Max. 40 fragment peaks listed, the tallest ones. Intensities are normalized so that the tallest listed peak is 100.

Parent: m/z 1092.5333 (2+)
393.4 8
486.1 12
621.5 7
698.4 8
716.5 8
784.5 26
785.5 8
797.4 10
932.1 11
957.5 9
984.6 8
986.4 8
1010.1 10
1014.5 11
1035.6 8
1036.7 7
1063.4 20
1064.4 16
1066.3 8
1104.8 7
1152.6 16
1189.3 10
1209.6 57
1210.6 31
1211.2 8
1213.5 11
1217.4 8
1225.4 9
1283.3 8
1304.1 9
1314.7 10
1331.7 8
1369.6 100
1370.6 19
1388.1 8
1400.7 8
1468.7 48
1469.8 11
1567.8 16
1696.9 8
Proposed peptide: LSADTEVVC(cam)GAPSIYLDFAR (prob. 0.99)
Theoretical neutral mass: 2183.0569 Da
Protein: Triosephosphate isomerase (TPI1, P00940)
Protein's organism: Gallus gallus
Precursor neutral mass: 2183.052 Da
Fragment assignments:
393.4: y(3)
621.5: y(5)
984.6: y(8)
1152.6: y(10)
1209.6: y(11)
1369.6: y(12)
1468.7: y(13)
1567.8: y(14)
1696.9: y(15)
716.5: b(7)
1400.7: b(14)
698.4: b(7)-H2O
797.4: b(8)-H2O
957.5: b(9)-H2O
1014.5: b(10)-H2O
784.5: y(6) or y(14)++
1210.6: y(11) isotope
1370.6: y(12) isotope
1469.8: y(13) isotope

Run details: The sample originates from Gallus gallus. The sample: material: spermatozoa. Digestion protease: trypsin. MS/MS acquired on LTQ Orbitrap Velos. The fragment scans are low resolution (about ±0.5 m/z).